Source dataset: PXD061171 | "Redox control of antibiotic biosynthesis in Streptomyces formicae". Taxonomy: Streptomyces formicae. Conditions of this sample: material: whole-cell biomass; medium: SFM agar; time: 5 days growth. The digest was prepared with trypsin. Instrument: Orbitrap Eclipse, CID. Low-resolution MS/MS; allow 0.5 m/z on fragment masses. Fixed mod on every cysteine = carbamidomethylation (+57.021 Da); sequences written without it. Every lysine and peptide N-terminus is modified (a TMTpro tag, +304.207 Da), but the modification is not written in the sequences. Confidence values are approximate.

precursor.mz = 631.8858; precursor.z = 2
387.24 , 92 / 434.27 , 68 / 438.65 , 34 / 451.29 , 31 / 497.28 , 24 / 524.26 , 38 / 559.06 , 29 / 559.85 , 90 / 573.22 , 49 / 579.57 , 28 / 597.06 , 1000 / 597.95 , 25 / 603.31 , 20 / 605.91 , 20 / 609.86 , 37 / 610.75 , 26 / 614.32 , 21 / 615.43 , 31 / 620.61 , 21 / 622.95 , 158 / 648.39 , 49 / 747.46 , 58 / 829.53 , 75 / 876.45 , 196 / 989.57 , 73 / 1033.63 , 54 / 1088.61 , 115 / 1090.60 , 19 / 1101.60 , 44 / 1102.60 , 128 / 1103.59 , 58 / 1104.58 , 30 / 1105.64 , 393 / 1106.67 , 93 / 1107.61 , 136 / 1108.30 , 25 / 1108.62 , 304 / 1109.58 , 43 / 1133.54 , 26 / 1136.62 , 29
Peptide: ETLVELVR
Conf.: almost certain, 99%
Not ruled out: n/a
PTMs: only the fixed ones | Chemical formula: C50[13C]7H100N12[15N]2O17 | Theoretical neutral mass: 1261.7566 Da | Precursor mass error: +0.3 ppm | Explained intensity: 24% | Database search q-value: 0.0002 | Species: Streptomyces formicae | Stretches of unproven order: T2-L3
Assigned peaks:
y(3) 387.24
b(1) 434.27
y(5) 615.43
p-18^2+ 622.95
b(3) 648.39
b(4) 747.46
y(7) 829.53
b(5) 876.45
b(6) 989.57
b(7) 1088.61